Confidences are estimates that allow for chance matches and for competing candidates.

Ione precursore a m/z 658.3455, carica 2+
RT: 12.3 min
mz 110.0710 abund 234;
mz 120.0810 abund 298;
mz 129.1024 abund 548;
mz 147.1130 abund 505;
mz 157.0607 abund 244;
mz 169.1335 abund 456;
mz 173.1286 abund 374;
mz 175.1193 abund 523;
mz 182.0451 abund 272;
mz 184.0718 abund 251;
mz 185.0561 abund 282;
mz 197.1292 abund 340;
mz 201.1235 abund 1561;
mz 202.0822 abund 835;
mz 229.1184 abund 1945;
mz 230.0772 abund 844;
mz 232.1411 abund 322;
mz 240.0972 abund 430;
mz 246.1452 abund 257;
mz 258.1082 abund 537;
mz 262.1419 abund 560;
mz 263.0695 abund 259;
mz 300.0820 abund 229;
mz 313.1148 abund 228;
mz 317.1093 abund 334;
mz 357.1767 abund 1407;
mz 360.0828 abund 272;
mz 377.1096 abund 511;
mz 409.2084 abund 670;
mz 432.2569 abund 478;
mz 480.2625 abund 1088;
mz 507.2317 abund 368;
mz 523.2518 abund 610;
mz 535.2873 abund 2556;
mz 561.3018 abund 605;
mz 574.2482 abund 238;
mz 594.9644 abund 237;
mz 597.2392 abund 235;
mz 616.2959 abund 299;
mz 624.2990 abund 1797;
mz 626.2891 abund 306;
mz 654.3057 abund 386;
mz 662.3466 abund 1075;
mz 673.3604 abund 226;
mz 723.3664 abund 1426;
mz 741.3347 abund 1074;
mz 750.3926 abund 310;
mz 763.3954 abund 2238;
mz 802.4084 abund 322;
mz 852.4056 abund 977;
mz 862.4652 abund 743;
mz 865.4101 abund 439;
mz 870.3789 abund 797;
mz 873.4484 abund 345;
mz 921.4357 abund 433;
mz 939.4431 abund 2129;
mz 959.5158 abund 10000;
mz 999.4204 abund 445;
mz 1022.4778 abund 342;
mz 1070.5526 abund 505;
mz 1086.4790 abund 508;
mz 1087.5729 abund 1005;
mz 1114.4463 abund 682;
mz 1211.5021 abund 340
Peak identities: y9 (959.52), b5-H2O (535.29), y7 (763.40), b2 (229.12), a2 (201.12), b3 (357.18), y9²⁺ (480.26), y6 (662.35), y10 (1087.57), y8 (862.47), y5 (561.30), int. EQ (258.11), y1 (175.12), y10-NH3 (1070.55), y4 (432.26), int. PV-CO (169.13), int. EQ-H2O (240.10), int. PV (197.13), y2 (232.14)
Interpretation: VEQPVTTETVGR 99%
Chemical formula: C55H94N16O21; Monoisotopic mass: 1314.6779 Da; Error: -1.1 ppm; Intensity explained: 54%; Backbone bonds with an ion: 9 of 11; Order not fixed by the main ion series: V1-E2, T9-V10
Apparently also in the isolation window: NDM(ox)SEVTNFDK (2+), giving y1 (147.11), b2 (230.08), y2 (262.14), y3 (409.21), y4 (523.25), y5 (624.30), y6 (723.37), y7 (852.41), y8 (939.44), y9 (1086.48)

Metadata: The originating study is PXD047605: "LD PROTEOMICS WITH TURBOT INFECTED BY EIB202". Organism(s): Scophthalmus maximus. Sample details: material: liver lipid droplets; time: 48 hours post-injection; treatment: PBS injection (control). The digesting enzyme was trypsin. Instrument: Q Exactive HF, HCD.